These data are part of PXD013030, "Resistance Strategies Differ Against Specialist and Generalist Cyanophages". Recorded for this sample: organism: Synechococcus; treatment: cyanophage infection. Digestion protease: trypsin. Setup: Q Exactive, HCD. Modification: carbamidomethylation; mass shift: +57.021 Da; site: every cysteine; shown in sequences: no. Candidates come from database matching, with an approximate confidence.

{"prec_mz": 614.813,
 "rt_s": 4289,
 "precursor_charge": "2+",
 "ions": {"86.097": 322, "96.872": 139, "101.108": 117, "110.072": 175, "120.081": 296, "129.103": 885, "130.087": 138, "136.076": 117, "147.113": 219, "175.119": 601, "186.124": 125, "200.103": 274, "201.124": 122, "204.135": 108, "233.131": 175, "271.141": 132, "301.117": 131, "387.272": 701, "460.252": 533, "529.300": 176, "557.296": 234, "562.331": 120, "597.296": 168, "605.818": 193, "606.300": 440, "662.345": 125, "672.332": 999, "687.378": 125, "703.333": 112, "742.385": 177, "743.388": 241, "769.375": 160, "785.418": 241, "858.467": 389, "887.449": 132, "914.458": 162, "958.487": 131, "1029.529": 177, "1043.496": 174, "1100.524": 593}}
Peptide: KGEELPDGVER
Estimated confidence: 99%
Modifications: none
Matched intensity: 46%
Cleavages seen: 7 of 10
Observed mass: 1227.611 Da
Fragment matches:
imm L/I: 86.097
a1: 101.108
y1: 175.119
b2: 186.124
y4: 460.252
a5: 529.300
b5: 557.296
p-NH3^2: 606.300
y6: 672.332
b7: 769.375
y7: 785.418
y8: 914.458
y9: 1043.496
y10: 1100.524